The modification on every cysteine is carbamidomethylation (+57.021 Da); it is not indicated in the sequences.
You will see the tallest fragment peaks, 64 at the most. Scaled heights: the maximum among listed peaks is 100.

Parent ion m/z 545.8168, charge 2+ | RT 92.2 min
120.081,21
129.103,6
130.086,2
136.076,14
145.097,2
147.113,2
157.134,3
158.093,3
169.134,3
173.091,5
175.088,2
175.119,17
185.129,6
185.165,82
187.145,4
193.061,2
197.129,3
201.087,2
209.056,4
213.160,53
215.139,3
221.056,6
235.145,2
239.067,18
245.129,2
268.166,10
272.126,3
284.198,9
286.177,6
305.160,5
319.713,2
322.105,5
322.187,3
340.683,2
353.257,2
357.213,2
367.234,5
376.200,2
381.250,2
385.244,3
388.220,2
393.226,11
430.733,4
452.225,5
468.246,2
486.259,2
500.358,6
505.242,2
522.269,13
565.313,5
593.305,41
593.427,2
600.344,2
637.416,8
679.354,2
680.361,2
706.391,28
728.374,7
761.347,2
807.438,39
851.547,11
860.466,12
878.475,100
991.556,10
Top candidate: VLATLAEAFR - 99%
Modified residues: none | Elemental formula: C50H83N13O14 | Theoretical neutral mass: 1089.6182 Da | Error: +0.7 ppm | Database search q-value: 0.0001 | Source protein: TOG domain-containing protein (A0A8R2M1S6) | Order taken from the database: none
Marked peaks: imm(F) (120.081) | int. AT-CO (145.097) | int. LA-CO (157.134) | y1-NH3 (158.093) | int. AT (173.091) | y1 (175.119) | int. LA (185.129) | a2 (185.165) | int. TL-CO (187.145) | int. TL-H2O (197.129) | int. AE (201.087) | b2 (213.160) | int. TL (215.139) | int. LAT-H2O (268.166) | int. AEA (272.126) | b3 (284.198) | int. LAT (286.177) | y2-NH3 (305.160) | y2 (322.187) | int. ATLA (357.213) | b4-H2O (367.234) | y3-NH3 (376.200) | b4 (385.244) | y3 (393.226) | y8-H2O(2+) (430.733) | y4-NH3 (505.242) | y4 (522.269) | y5 (593.305) | y6 (706.391) | y7 (807.438) | y8-H2O (860.466) | y8 (878.475) | y9 (991.556)

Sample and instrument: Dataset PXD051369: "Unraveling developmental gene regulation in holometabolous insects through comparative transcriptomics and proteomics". Organism of origin: Bombyx mori. Developmental time course of the silkworm Bombyx mori covering egg, larval, pupal and adult stages, profiled by paired proteomics and 3' RNA-seq from the same whole-animal samples. Five pooled replicates per timepoint were measured by label-free single-shot proteomics to characterise stage-specific protein dynamics and compare them with transcripts and with Drosophila melanogaster. Recorded for this sample: material: whole animal; time: egg, freshly laid (white); stage: egg. The proteins were cleaved with trypsin. Recorded with HCD fragmentation (instrument: Orbitrap Exploris 480).